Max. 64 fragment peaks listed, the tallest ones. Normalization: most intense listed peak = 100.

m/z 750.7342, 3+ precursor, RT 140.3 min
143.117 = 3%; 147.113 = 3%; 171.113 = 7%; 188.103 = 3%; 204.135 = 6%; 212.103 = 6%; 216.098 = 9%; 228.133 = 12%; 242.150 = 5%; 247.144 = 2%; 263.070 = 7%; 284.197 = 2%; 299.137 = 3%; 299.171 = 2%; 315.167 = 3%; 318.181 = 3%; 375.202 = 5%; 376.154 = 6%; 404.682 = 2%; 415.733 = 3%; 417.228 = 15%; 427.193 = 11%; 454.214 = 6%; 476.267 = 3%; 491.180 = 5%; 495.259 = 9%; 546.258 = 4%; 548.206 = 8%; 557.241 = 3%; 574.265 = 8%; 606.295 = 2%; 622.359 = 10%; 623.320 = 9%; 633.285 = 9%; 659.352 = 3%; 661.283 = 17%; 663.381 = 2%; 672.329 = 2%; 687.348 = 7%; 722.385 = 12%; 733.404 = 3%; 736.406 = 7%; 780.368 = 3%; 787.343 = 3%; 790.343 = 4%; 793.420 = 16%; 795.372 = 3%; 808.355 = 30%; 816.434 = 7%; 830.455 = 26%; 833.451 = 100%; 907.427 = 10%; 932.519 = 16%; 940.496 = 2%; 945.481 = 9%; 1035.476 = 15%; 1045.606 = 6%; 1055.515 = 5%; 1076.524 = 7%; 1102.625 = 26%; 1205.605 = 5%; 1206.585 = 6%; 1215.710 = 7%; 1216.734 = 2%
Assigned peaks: int GI-CO 143.117; y(1) 147.113; int GI 171.113; int SQ-CO 188.103; y(3)(2+) 204.135; int PN 212.103; int SQ 216.098; int VQ 228.133; int QI 242.150; int FV 247.144; b(2) 263.070; int IGL 284.197; int PNS 299.137; int QIG 299.171; int GIF 318.181; int FVQ 375.202; b(3) 376.154; y(7)(2+) 417.228; int PNSQ 427.193; b(4) 491.180; b(5) 548.206; int PNSQF 574.265; y(5) 622.359; b(6) 661.283; y(12)-H2O(2+) 663.381; int PNSQFL 687.348; y(6) 736.406; b(7)-H2O 790.343; b(7) 808.355; y(7)-NH3 816.434; y(7) 833.451; b(8) 907.427; y(8) 932.519; b(9) 1035.476; y(9) 1045.606; y(10) 1102.625; y(11) 1215.710
Assignment: M(ox)DLDGIFVQIGLVPNSQFLK - 0.99
Mods: oxidation on M1
Theoretical neutral mass: 2249.1766 Da
Error: +1.9 ppm
Share of listed intensity explained: 71%
Bonds covered: 16 of 19
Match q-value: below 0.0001
Species: Bdellovibrio bacteriovorus
Precursor neutral mass: 2249.181 Da

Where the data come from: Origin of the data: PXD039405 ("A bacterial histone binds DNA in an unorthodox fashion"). Conditions of this sample: organism: Bdellovibrio bacteriovorus; material: cells; extract: whole cell extract; method: Q Exactive, HCD, 120 min gradient. The protein sample was treated with trypsin for digestion. The method of fragmentation was HCD.